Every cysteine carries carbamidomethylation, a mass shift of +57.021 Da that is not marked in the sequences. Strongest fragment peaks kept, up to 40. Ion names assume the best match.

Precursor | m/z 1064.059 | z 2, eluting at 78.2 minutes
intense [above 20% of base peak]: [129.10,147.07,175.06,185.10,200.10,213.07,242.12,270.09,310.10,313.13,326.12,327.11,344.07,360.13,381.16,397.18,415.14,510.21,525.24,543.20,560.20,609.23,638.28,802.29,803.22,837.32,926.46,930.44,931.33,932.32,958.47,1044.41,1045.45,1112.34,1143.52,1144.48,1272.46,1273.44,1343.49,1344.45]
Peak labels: [(175.06, "y1 +R"), (360.13, "y3 +AN"), (560.20, "y5 +SI"), (802.29, "y7 +NQ"), (931.33, "y8 +E"), (1044.41, "y9 +L"), (1143.52, "y10 +V"), (1272.46, "y11 +E"), (1343.49, "y12 +A"), (344.07, "b3 +ETI"), (415.14, "b4 +A"), (543.20, "b5 +Q"), (213.07, "b2-18"), (326.12, "b3-18"), (397.18, "b4-18"), (525.24, "b5-18"), (638.28, "b6-18"), (837.32, "b8-18"), (803.22, "y7 isotope"), (932.32, "y8 isotope"), (1045.45, "y9 isotope"), (1144.48, "y10 isotope"), (1273.44, "y11 isotope"), (1344.45, "y12 isotope")]
Best match: ETIAQLQAEVLENQSIANR (99%)
Monoisotopic mass: 2126.0968 Da | Intensity explained: 67% | Bonds covered: 12 of 18 | Neutral mass: 2126.103 Da | Order not fixed by the main ion series: E1-I3, L6-Q7, N13-Q14, S15-I16, A17-N18

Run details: The sample analysed here came from Exaiptasia diaphana. Sample details: material: host tissue fraction (symbionts removed). Peptides were generated by digestion with trypsin. Data were collected with HCD fragmentation on Orbitrap Fusion Lumos. Low-resolution MS/MS; allow 0.5 m/z on fragment masses.